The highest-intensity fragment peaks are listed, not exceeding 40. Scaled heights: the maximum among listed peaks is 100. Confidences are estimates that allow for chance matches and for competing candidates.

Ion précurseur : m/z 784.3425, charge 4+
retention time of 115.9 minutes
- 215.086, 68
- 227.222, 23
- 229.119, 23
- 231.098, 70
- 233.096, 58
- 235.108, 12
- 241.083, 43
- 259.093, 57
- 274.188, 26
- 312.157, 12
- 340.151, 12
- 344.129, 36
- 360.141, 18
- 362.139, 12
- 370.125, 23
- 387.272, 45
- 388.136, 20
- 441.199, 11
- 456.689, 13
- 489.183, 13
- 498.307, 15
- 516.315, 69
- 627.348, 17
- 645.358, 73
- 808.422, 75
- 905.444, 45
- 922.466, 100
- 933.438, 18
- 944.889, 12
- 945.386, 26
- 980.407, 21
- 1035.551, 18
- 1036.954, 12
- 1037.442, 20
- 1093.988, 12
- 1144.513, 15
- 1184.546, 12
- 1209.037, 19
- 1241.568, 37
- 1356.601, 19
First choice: MTEEEVETLLAGHEDANGC(mmts)INYEELVR plus an aluminium ion in place of three protons (+23.958 Da), site not determined
Reliability: low
Precursor neutral mass: 3133.341 Da
What each peak is:
- 274.188: y2
- 387.272: y3
- 516.315: y4
- 645.358: y5
- 808.422: y6
- 922.466: y7
- 1035.551: y8
- 1184.546: y9
- 1241.568: y10
- 944.889: y16(2+)
- 980.407: y17(2+)
- 233.096: b2
- 362.139: b3
- 498.307: y4-H2O
- 627.348: y5-H2O
- 905.444: y7-NH3
- 215.086: b2-H2O
- 344.129: b3-H2O
- 229.119: internal-EV
- 231.098: internal-TE
- 241.083: internal-EE-H2O
- 259.093: internal-EE
- 360.141: internal-TEE
- 370.125: internal-EEE-H2O
- 388.136: internal-EEE
- 489.183: internal-TEEE
- 945.386: y16(2+) 13C

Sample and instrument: Sample from Danio rerio. Protease for the digest: trypsin. Fragmentation used: HCD.